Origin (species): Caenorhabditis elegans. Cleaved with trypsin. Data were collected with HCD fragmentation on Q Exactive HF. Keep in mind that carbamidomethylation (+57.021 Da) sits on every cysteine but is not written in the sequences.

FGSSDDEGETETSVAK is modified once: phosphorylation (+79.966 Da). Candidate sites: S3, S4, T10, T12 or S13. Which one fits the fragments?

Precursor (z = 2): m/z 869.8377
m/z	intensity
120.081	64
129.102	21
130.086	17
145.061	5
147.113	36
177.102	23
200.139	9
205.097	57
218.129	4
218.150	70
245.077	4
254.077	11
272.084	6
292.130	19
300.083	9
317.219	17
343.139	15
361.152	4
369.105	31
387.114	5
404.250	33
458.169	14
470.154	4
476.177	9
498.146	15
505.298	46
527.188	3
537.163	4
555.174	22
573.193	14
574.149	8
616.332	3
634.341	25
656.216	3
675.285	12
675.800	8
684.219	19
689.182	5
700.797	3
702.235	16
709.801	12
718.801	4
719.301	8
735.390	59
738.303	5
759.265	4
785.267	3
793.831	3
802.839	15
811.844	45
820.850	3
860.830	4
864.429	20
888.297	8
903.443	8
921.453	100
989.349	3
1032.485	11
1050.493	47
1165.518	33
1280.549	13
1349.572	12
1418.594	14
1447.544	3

Putting the modification on S4 matches b3 at 292.130 and y13 at 1447.544; putting it on S3 does not. y7 at 735.390, y9 at 921.453 and y10 at 1050.493: consistent with S4, not with T10. A fit to y7 at 735.390, y9 at 921.453 and y10 at 1050.493 is obtained with S4 and not with T12. The peptide is FGSS[Phospho]DDEGETETSVAK, with the modification on S4.

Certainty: almost certain, 99%
Ion assignments: 120.081 is imm(F) | 129.102 is y1-18 | 130.086 is y1-17 | 145.061 is int. GS | 147.113 is y1 | 177.102 is a2 | 200.139 is y2-18 | 205.097 is b2 | 218.150 is y2 | 245.077 is int. DE | 292.130 is b3 | 317.219 is y3 | 361.152 is b4-98 | 404.250 is y4 | 476.177 is b5-98 | 505.298 is y5 | 574.149 is b5 | 616.332 is y6-18 | 634.341 is y6 | 675.285 is y13-98^2 | 689.182 is b6 | 718.801 is y14-98^2 | 735.390 is y7 | 820.850 is parent-98^2 | 860.830 is parent-18^2 | 864.429 is y8 | 903.443 is y9-18 | 921.453 is y9 | 1032.485 is y10-18 | 1050.493 is y10 | 1165.518 is y11 | 1280.549 is y12 | 1349.572 is y13-98 | 1447.544 is y13